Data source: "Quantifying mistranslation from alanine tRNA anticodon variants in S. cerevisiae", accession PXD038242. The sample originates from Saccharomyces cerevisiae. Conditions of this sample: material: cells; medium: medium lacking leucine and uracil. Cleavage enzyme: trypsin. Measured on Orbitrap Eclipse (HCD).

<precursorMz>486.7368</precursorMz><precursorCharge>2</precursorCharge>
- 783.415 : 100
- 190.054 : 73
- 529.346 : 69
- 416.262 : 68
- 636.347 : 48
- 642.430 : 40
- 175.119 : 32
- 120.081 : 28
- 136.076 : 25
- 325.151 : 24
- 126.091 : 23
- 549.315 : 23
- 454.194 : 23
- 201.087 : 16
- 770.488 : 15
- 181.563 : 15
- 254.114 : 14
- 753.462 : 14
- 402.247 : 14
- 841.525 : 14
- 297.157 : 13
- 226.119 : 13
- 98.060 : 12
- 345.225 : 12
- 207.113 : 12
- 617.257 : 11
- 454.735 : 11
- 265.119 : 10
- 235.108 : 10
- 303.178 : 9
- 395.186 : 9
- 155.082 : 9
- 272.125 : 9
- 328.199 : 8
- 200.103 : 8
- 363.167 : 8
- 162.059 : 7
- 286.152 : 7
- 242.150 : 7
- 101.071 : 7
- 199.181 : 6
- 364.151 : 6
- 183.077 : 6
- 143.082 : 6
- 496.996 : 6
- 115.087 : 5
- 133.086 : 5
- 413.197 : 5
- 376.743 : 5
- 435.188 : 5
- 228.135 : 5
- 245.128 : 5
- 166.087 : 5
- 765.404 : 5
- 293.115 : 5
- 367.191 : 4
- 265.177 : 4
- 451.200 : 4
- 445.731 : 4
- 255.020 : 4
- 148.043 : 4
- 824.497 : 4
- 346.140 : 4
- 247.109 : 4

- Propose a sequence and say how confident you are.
  - (ac)-M(ox)FSFVQR: confident

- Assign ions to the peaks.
  175.119 is y1, 303.178 is y2, 402.247 is y3, 549.315 is y4, 636.347 is y5, 783.415 is y6, 190.054 is b1, 286.152 is y2-17, 765.404 is y6-18, 162.059 is a1, 454.735 is parent-64^2, 101.071 is immonium Q, 120.081 is immonium F

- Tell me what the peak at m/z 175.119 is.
  m/z 175.119, ion y1, the last residue (R), charge 1+.

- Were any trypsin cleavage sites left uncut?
  There are none.

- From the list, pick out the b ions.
  b1.